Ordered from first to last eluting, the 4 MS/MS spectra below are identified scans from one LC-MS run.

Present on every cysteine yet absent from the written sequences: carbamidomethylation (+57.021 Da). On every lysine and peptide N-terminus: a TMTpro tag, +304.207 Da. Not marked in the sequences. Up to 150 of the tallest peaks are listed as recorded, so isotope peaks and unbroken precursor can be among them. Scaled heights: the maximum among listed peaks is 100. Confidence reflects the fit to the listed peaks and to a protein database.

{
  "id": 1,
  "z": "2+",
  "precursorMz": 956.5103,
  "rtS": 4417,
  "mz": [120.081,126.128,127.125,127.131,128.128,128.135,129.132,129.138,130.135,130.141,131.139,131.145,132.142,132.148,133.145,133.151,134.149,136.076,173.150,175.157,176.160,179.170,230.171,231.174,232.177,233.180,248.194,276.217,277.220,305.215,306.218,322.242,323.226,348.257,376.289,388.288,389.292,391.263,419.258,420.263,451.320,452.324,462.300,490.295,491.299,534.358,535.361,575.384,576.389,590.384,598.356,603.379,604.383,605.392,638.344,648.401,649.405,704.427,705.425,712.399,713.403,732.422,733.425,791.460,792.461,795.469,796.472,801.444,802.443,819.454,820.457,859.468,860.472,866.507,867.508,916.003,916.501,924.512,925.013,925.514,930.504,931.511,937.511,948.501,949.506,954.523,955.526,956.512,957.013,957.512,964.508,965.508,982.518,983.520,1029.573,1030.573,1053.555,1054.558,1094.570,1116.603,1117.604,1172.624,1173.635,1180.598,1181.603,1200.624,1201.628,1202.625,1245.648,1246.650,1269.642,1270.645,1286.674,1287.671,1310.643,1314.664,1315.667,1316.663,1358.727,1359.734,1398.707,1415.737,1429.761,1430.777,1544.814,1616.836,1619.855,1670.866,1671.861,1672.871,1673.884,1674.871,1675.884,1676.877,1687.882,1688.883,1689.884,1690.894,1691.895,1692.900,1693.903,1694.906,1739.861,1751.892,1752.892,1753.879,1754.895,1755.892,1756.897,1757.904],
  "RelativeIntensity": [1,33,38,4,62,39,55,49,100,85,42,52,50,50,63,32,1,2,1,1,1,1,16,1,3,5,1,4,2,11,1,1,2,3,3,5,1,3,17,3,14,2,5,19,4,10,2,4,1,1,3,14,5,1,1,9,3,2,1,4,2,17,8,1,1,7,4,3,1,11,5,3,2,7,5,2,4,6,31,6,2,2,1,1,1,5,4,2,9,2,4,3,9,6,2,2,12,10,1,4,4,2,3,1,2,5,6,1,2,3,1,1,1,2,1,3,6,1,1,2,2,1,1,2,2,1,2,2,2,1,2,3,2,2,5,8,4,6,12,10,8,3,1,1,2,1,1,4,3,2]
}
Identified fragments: 451.32 y_1 +K; 598.36 y_2 +M(ox); 712.40 y_3 +N; 859.47 y_4 +F; 930.50 y_5 +A; 1180.60 y_7 +SY; 419.26 b_1 +N; 490.30 b_2 +A; 603.38 b_3 +L; 732.42 b_4 +E; 819.45 b_5 +S; 982.52 b_6 +Y; 1053.56 b_7 +A; 1200.62 b_8 +F; 1314.66 b_9 +N; 534.36 y_2-CH4SO; 648.40 y_3-CH4SO; 795.47 y_4-CH4SO; 866.51 y_5-CH4SO; 1029.57 y_6-CH4SO; 1116.60 y_7-CH4SO; 1245.65 y_8-CH4SO; 1358.73 y_9-CH4SO; 1429.76 y_10-CH4SO; 801.44 b_5-H2O; 964.51 b_6-H2O; 391.26 a_1; 462.30 a_2; 575.38 a_3; 704.43 a_4; 791.46 a_5; 954.52 a_6; 1172.62 a_8; 1286.67 a_9; 924.51 p-CH4SO 2+; 956.51 p 2+; 120.08 imm F; 136.08 imm Y; 305.22 tag ion; 126.13 reporter; 127.13 reporter; 127.13 reporter; 128.13 reporter; 128.14 reporter; 129.13 reporter; 129.14 reporter; 130.14 reporter; 130.14 reporter; 131.14 reporter; 131.15 reporter; 132.14 reporter; 132.15 reporter; 133.15 reporter; 133.15 reporter; 134.15 reporter; 306.22 tag ion isotope; 420.26 b_1 isotope; 452.32 y_1 isotope; 491.30 b_2 isotope; 535.36 y_2-CH4SO isotope; 576.39 a_3 isotope; 604.38 b_3 isotope; 605.39 b_3 2nd isotope; 649.41 y_3-CH4SO isotope; 705.43 a_4 isotope; 713.40 y_3 isotope; 733.43 b_4 isotope; 792.46 a_5 isotope; 796.47 y_4-CH4SO isotope; 802.44 b_5-H2O isotope; 820.46 b_5 isotope; 860.47 y_4 isotope; 867.51 y_5-CH4SO isotope; 931.51 y_5 isotope; 955.53 a_6 isotope; 965.51 b_6-H2O isotope; 983.52 b_6 isotope; 1030.57 y_6-CH4SO isotope; 1054.56 b_7 isotope; 1117.60 y_7-CH4SO isotope; 1173.64 a_8 isotope; 1181.60 y_7 isotope; 1201.63 b_8 isotope; 1202.63 b_8 2nd isotope; 1359.73 y_9-CH4SO isotope
Best hit: NALESYAFNM(ox)K (almost certain)
Monoisotopic mass: 1911.0057 Da; Precursor mass error: +0.2 ppm; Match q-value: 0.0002; Precursor neutral mass: 1911.006 Da

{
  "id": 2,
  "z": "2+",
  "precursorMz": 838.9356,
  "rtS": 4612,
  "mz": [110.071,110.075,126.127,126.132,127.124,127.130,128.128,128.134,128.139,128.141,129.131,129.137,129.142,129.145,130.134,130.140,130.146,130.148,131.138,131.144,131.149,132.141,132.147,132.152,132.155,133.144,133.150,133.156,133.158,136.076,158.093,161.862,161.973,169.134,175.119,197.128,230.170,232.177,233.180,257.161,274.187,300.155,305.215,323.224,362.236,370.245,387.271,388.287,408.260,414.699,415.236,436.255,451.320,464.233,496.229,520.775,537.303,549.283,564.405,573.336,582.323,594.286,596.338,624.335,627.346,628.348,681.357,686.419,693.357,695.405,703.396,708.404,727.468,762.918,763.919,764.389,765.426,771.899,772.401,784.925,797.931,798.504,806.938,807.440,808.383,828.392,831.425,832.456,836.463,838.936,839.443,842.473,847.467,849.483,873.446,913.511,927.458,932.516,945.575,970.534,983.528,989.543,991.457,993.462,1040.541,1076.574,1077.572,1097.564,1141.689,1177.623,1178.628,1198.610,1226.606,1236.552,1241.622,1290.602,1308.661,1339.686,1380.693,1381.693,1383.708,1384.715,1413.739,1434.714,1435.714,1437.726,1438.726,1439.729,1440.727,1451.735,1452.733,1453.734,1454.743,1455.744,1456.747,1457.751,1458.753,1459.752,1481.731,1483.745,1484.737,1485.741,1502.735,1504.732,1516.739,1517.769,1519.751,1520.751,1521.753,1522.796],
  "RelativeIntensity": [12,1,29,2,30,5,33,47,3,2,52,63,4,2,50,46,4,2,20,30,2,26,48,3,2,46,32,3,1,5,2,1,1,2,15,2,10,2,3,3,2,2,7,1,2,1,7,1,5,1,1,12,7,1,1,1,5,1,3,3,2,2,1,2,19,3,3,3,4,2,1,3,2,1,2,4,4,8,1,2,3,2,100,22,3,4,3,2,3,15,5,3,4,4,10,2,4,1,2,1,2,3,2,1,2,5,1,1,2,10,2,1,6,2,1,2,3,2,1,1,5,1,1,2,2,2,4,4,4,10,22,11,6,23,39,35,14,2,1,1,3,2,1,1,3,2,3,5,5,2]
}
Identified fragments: 175.12 y_1 +R; 274.19 y_2 +V; 387.27 y_3 +I; 573.34 y_5 +GE; 686.42 y_6 +L; 849.48 y_7 +Y; 1241.62 y_11; 436.26 b_1 +M; 537.30 b_2 +T; 624.34 b_3 +S; 681.36 b_4 +G; 828.39 b_5 +M(ox); 991.46 b_6 +Y; 1290.60 b_9 +LGE; 158.09 y_1-NH3; 257.16 y_2-NH3; 370.25 y_3-NH3; 832.46 y_7-NH3; 932.52 y_8-CH4SO; 989.54 y_9-CH4SO; 1076.57 y_10-CH4SO; 1177.62 y_11-CH4SO; 764.39 b_5-CH4SO; 927.46 b_6-CH4SO; 1040.54 b_7-CH4SO; 1097.56 b_8-CH4SO; 1226.61 b_9-CH4SO; 1339.69 b_10-CH4SO; 1484.74 b_11-H2O; 408.26 a_1; 596.34 a_3; 806.94 p-CH4SO 2+; 838.94 p 2+; 136.08 imm Y; 305.22 tag ion; 126.13 reporter; 126.13 reporter; 127.12 reporter; 127.13 reporter; 128.13 reporter; 128.13 reporter; 128.14 reporter; 128.14 reporter; 129.13 reporter; 129.14 reporter; 129.14 reporter; 129.15 reporter; 130.13 reporter; 130.14 reporter; 130.15 reporter; 130.15 reporter; 131.14 reporter; 131.14 reporter; 131.15 reporter; 132.14 reporter; 132.15 reporter; 132.15 reporter; 132.16 reporter; 133.14 reporter; 133.15 reporter; 133.16 reporter; 807.44 p-CH4SO 2+ isotope; 839.44 p 2+ isotope; 1077.57 y_10-CH4SO isotope; 1178.63 y_11-CH4SO isotope; 1485.74 b_11-H2O isotope
Best hit: MTSGM(ox)YLGEIVR (almost certain)
Monoisotopic mass: 1675.8598 Da; Precursor mass error: -1.9 ppm; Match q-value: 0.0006; Precursor neutral mass: 1675.857 Da
Probably mixed in: GYGLFAGPCK (2+), giving 451.32 y_1; 582.32 b_3; 695.41 b_4; 708.40 y_3; 765.43 y_4; 836.46 y_5; 842.47 b_5; 913.51 b_6; 970.53 b_7; 983.53 y_6

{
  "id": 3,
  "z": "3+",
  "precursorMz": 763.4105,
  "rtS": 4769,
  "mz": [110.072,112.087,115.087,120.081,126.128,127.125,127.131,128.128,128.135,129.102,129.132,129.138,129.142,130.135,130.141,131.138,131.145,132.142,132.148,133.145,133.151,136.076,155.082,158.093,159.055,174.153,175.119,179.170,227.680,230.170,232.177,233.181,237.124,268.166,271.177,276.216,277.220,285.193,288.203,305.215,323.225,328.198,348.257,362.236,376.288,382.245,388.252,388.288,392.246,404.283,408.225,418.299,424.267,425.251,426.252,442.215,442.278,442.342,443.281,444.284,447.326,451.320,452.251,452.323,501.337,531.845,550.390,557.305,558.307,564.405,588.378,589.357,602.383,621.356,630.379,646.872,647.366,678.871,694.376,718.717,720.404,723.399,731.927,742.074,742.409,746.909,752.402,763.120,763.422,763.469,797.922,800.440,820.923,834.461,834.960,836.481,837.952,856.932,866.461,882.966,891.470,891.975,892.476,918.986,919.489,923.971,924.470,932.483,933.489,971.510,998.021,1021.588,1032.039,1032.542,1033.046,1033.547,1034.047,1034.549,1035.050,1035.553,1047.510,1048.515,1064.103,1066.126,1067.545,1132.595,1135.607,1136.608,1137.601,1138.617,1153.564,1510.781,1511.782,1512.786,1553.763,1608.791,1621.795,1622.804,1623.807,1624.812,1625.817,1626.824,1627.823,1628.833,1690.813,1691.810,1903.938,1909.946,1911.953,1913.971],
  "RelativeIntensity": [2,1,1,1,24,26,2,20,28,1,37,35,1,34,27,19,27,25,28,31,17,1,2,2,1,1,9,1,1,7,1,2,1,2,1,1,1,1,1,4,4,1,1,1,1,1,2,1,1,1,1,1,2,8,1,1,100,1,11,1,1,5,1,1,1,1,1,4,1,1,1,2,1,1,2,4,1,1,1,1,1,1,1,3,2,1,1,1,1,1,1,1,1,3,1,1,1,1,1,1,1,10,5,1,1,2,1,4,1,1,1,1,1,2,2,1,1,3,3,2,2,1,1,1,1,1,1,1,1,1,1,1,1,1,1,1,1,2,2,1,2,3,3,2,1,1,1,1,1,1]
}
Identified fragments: 175.12 y_1 +R; 288.20 y_2 +L; 442.28 y_4 +PG; 557.31 y_5 +D; 932.48 y_8 +FLD; 1047.51 y_9 +D; 797.92 y_11 2+ +KD; 918.99 y_13 2+ +LE; 452.25 b_1 +M(ox); 694.38 b_3 +LE; 621.36 b_5 2+ +KD; 678.87 b_6 2+ +D; 752.40 b_7 2+ +F; 866.46 b_9 2+ +LD; 923.97 b_10 2+ +D; 158.09 y_1-NH3; 271.18 y_2-NH3; 328.20 y_3-NH3; 424.27 y_4-H2O; 425.25 y_4-NH3; 501.34 b_2-CH4SO; 630.38 b_3-CH4SO; 800.44 b_8-NH3 2+; 742.07 p-CH4SO 3+; 155.08 int PG; 268.17 int PGL; 112.09 imm R-NH3; 120.08 imm F; 305.22 tag ion; 126.13 reporter; 127.13 reporter; 127.13 reporter; 128.13 reporter; 128.14 reporter; 129.13 reporter; 129.14 reporter; 129.14 reporter; 130.14 reporter; 130.14 reporter; 131.14 reporter; 131.15 reporter; 132.14 reporter; 132.15 reporter; 133.15 reporter; 133.15 reporter; 426.25 y_4-NH3 isotope; 443.28 y_4 isotope; 444.28 y_4 2nd isotope; 558.31 y_5 isotope; 742.41 p-CH4SO 3+ isotope; 919.49 y_13 2+ isotope; 924.47 b_10 2+ isotope; 933.49 y_8 isotope; 1048.52 y_9 isotope
Best hit: M(ox)LEKDDFLDDPGLR (highly likely)
Monoisotopic mass: 2287.2015 Da; Precursor mass error: +3.6 ppm; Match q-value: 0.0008; Precursor neutral mass: 2287.210 Da

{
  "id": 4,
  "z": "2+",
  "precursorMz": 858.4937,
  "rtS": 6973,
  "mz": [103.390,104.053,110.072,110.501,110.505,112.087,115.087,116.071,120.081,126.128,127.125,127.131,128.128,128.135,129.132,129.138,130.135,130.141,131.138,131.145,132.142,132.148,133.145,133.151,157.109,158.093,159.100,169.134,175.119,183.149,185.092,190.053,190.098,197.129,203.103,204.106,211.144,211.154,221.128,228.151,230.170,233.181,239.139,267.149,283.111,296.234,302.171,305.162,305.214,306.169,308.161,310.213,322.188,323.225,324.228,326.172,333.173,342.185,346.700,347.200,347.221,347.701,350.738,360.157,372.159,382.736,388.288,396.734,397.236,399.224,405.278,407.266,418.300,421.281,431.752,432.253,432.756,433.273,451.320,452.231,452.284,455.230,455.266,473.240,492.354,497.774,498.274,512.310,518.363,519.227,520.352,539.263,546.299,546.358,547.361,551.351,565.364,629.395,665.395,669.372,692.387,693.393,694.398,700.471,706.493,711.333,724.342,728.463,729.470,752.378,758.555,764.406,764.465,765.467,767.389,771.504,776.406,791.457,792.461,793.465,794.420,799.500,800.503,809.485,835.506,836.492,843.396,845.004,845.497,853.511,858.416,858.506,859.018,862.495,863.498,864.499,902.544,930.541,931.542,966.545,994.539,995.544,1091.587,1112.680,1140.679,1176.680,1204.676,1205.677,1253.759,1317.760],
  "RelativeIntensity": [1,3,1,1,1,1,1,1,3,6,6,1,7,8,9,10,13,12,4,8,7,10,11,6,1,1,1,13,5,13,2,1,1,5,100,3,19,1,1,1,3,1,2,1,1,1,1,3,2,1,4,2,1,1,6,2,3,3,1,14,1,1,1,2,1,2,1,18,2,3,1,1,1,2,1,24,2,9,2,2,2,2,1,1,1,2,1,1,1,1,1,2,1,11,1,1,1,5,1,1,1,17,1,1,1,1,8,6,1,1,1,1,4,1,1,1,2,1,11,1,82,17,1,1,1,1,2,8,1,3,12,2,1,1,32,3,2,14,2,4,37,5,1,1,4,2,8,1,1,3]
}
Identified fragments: 203.10 y_2 +PS; 302.17 y_3 +V; 399.22 y_4 +P; 512.31 y_5 +L; 433.27 b_1 +Q; 546.36 b_2 +L; 693.39 b_3 +M(ox); 792.46 b_4 +V; 863.50 b_5 +A; 994.54 b_6 +M; 1091.59 b_7 +P; 1204.68 b_8 +L; 1317.76 b_9 +L; 185.09 y_2-H2O; 629.40 b_3-CH4SO; 728.46 b_4-CH4SO; 799.50 b_5-CH4SO; 930.54 b_6-CH4SO; 1140.68 b_8-CH4SO; 1253.76 b_9-CH4SO; 405.28 a_1; 518.36 a_2; 665.40 a_3; 764.47 a_4; 835.51 a_5; 966.55 a_6; 1176.68 a_8; 169.13 int PV-CO; 183.15 int PL-CO; 197.13 int PV; 211.14 int PL; 310.21 int LPV; 324.23 int PLL; 342.19 int MPL; 407.27 int LPVP; 421.28 int PLLP; 455.27 int MPLL; 520.35 int PLLPV; 104.05 imm M; 305.21 tag ion; 126.13 reporter; 127.13 reporter; 127.13 reporter; 128.13 reporter; 128.14 reporter; 129.13 reporter; 129.14 reporter; 130.14 reporter; 130.14 reporter; 131.14 reporter; 131.15 reporter; 132.14 reporter; 132.15 reporter; 133.15 reporter; 133.15 reporter; 204.11 y_2 isotope; 547.36 b_2 isotope; 694.40 b_3 isotope; 729.47 b_4-CH4SO isotope; 765.47 a_4 isotope; 793.47 b_4 isotope; 800.50 b_5-CH4SO isotope; 864.50 b_5 isotope; 931.54 b_6-CH4SO isotope; 995.54 b_6 isotope; 1205.68 b_8 isotope
Best hit: QLM(ox)VAMPLLPVPS (almost certain)
Monoisotopic mass: 1714.9686 Da; Precursor mass error: +2.5 ppm; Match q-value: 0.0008; Precursor neutral mass: 1714.973 Da

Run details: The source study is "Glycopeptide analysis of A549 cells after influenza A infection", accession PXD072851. Recorded for this sample: organism: Homo sapiens; influenza A virus; strain: A549; material: cells; fraction: F14. The proteins underwent trypsin digestion. Acquired with HCD fragmentation.